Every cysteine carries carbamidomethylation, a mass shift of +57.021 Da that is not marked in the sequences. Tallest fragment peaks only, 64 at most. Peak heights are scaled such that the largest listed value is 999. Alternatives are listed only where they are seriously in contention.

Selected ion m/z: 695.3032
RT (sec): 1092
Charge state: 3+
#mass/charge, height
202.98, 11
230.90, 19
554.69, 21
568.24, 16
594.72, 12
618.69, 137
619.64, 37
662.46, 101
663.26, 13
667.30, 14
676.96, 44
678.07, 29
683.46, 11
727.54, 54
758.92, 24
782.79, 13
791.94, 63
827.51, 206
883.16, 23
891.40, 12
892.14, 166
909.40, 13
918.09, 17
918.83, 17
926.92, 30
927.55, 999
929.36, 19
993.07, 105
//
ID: VMAEAETDEKCHDYVMR
Chance of being right: 99%
Theoretical neutral mass: 2082.8809 Da
Intensity explained: 86%
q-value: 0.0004
Precursor neutral mass: 2082.888 Da
Interpreted peaks: 554.69 y8++ | 618.69 y15+++ | 662.46 y16+++ | 676.96 y10++ | 727.54 y11++ | 758.92 b13++ | 791.94 y12++ | 827.51 y13++ | 892.14 y14++ | 927.55 y15++ | 993.07 y16++

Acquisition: The specimen is from Trichococcus patagoniensis. Recorded for this sample: strain: DSM 18806T; material: cells; treatment: growth at 30 °C; extract: French press lysate, in-gel tryptic digest; fraction: gel slice b. The protein sample was treated with trypsin for digestion. Fragmentation was carried out by CID, with LTQ Orbitrap as the instrument. Low-resolution MS/MS; allow 0.5 m/z on fragment masses.